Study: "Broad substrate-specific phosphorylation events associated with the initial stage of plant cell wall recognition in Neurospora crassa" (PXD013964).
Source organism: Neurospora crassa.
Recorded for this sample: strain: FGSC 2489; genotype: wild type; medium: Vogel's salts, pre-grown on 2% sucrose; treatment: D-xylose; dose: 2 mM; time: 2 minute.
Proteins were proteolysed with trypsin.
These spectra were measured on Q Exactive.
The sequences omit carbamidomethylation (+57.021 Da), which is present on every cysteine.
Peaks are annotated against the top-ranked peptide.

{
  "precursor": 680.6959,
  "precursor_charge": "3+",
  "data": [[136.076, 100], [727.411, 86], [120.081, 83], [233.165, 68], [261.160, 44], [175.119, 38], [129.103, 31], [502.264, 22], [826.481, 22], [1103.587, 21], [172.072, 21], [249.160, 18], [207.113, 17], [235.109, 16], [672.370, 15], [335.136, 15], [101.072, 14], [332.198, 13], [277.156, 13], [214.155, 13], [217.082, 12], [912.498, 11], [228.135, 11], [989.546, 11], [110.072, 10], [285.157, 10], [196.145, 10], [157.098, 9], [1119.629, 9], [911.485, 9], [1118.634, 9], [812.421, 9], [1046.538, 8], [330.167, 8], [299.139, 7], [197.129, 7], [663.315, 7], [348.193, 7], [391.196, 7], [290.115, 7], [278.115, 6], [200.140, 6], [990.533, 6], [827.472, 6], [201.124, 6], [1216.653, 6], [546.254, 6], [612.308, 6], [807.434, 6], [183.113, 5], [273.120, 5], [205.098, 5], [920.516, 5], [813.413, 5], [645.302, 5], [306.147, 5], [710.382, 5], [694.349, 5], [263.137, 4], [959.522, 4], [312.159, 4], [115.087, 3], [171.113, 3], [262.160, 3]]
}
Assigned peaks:
| m/z | ion |
|---|---|
| 175.119 | y1+ +R |
| 502.264 | y4+ +PTE |
| 727.411 | y6+ +PK |
| 826.481 | y7+ +V |
| 989.546 | y8+ +Y |
| 1103.587 | y9+ +N |
| 261.160 | b2+ +FL |
| 332.198 | b3+ +A |
| 710.382 | y6-NH3+ |
| 233.165 | a2+ |
| 183.113 | internal LS-H2O |
| 197.129 | internal VP |
| 200.140 | internal IN-CO |
| 201.124 | internal LS |
| 207.113 | internal AY-CO |
| 217.082 | internal SE |
| 228.135 | internal IN |
| 235.109 | internal AY |
| 249.160 | internal YL-CO |
| 277.156 | internal YL |
| 278.115 | internal NY |
| 312.159 | internal LSE-H2O |
| 330.167 | internal LSE |
| 348.193 | internal LAY |
| 391.196 | internal INY |
| 120.081 | imm F |
| 136.076 | imm Y |
Sequences that fit:
#1 FLAYLSEINYVPKPTER - 99%
Modified residues: none
Mass error: -3.4 ppm
Intensity explained: 68%
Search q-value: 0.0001
Order not shown by the fragments: F1-L2, Y4-I8, P12-K13, P14-E16